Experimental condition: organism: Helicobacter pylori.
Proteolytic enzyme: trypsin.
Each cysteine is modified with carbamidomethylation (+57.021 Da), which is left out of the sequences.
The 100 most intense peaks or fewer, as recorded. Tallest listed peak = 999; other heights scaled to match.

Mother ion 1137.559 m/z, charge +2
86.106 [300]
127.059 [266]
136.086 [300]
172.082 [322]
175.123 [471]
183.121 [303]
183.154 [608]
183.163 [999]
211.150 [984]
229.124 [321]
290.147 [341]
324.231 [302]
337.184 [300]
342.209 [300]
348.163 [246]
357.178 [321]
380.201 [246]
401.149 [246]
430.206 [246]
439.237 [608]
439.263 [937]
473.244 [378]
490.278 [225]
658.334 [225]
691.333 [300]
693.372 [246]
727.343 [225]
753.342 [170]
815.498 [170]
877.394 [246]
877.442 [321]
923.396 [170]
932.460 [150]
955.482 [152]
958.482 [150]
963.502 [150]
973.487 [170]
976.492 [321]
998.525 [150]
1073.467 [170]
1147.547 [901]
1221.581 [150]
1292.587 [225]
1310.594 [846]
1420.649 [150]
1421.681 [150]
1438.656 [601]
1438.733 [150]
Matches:
* GNIPILDIQYGNVWSNISDR (probable, 90%)
Mods: none; Molecular formula: C101H156N28O32; Calculated monoisotopic mass: 2273.1440 Da; Share of listed intensity explained: 38%; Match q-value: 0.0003
Matched peaks:
y10 1147.547
y11 1310.594
y12 1438.656
y1 175.123
y4-NH3 473.244
y2 290.147
DIQ internal 357.178
y8 976.492
IPI internal 324.231
y6 691.333
y7 877.394
y4 490.278
y11-H2O 1292.587
y9-NH3 1073.467
y8-H2O 958.482
y12-H2O 1420.649
y12-NH3 1421.681